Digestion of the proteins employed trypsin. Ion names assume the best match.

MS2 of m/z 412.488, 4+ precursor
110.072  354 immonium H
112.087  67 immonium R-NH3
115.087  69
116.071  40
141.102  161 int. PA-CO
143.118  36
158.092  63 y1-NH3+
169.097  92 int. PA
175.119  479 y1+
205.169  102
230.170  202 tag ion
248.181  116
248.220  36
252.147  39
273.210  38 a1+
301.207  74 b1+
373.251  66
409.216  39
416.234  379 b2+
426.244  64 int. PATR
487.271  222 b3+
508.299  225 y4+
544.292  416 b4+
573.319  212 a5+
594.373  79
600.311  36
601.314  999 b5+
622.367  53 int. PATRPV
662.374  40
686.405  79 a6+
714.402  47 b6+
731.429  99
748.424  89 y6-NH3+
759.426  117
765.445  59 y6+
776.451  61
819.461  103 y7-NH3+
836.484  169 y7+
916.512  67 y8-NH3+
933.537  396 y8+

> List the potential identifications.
{"(+229.16)-ADAGGLPATRPVHR": 0.99}

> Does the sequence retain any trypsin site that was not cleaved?
No.

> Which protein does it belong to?
Non-receptor tyrosine-protein kinase TNK1 (TNK1, Q13470), residues 443 to 456.

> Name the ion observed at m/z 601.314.
The identity of the m/z 601.314 peak is b5+: the first 5 residues (ADAGG), charge 1+.